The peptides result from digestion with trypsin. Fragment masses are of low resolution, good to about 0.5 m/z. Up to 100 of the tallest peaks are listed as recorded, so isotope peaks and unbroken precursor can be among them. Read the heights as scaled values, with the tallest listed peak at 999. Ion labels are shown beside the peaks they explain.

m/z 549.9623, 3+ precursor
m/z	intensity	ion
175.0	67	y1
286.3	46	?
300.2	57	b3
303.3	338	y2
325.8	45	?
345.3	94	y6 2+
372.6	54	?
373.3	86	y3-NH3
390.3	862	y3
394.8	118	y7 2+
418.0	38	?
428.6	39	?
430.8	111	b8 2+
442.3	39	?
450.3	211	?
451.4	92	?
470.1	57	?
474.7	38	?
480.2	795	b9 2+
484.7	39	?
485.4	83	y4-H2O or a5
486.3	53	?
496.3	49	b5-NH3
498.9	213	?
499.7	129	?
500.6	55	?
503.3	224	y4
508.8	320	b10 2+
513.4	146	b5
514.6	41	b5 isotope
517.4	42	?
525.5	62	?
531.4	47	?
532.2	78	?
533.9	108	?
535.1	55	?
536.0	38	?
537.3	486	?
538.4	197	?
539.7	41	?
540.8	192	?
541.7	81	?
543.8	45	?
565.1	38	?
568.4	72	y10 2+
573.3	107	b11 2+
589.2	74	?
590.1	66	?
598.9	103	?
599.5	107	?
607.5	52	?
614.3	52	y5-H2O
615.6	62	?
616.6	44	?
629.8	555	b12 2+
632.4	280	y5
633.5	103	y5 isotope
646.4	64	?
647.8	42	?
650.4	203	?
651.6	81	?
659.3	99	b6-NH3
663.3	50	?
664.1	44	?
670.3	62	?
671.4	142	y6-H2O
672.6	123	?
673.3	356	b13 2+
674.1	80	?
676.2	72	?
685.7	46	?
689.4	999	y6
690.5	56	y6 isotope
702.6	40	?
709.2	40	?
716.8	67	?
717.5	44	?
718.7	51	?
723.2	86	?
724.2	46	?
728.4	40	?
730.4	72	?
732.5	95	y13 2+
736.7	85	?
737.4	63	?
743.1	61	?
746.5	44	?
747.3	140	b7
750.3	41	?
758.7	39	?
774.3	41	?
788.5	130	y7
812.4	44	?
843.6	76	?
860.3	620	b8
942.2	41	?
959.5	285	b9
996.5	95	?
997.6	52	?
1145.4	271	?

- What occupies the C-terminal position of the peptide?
  R, arginine.

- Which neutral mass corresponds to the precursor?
  Neutral mass = 3 × (m/z − 1.00728) = 1646.865 Da.

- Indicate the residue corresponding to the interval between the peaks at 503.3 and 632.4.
  They sit 129.1 apart, and that matches glutamate (E) (residue mass 129.0).

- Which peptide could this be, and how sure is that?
  IADNVYALVGELSQR
Match confidence: firm
Could also be: none found

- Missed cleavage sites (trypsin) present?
  No, none.

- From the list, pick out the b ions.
  b3, b5, b7, b8, b9, b10, b11, b12 and b13.

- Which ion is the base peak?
  You are looking at y6 at m/z 689.4, which corresponds to the last 6 residues (GELSQR), charge 1+.

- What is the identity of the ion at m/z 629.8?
  The annotation at m/z 629.8 is b12 2+, which stands for the first 12 residues (IADNVYALVGEL), charge 2+.